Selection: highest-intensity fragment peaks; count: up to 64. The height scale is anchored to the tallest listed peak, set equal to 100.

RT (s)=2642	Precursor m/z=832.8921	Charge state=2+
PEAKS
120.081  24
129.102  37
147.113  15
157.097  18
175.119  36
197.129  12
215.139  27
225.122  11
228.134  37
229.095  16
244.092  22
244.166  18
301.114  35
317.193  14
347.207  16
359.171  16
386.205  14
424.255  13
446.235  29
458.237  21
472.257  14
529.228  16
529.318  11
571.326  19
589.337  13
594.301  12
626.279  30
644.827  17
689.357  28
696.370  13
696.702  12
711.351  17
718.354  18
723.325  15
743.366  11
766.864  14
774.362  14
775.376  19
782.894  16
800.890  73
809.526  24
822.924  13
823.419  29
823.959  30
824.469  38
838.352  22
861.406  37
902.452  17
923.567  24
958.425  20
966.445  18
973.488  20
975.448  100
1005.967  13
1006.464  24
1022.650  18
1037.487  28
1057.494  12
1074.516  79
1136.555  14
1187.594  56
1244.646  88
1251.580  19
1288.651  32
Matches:
1) DQGIDVAKDAM[+15.9949]AMQR [0.55]
2) DQGIDVAKDAMAM[+15.9949]QR [0.45]
Same sequence; the site is what is uncertain.
Source protein: Heat shock 70 kDa protein cognate 5 (A0A7M7LL53)
Protein's organism: Nasonia vitripennis
Observed mass: 1663.770 Da
Ions assigned for the first candidate:
175.119 y1
723.325 y6
838.352 y7
966.445 y8
1037.487 y9
1136.555 y10
1251.580 y11
711.351 y13++
775.376 y14++
244.092 b2
301.114 b3
529.228 b5
902.452 y8-CH4SO
973.488 y9-CH4SO
766.864 y14-NH3++
800.890 precursor-CH4SO++
Probable second peptide in the scan: VGAFTLVNGDKDEAAR (2+, m/z 831.92): b2 157.097, b3 228.134, y3 317.193, y4 446.235, b6 589.337, y6 689.357, y8 861.406, y9 975.448, y10 1074.516, y11 1187.594, y12 1288.651

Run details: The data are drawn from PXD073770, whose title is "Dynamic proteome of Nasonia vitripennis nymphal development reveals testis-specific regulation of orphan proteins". The sample material stems from Nasonia vitripennis. For digestion, trypsin was used. Run on Q Exactive HF.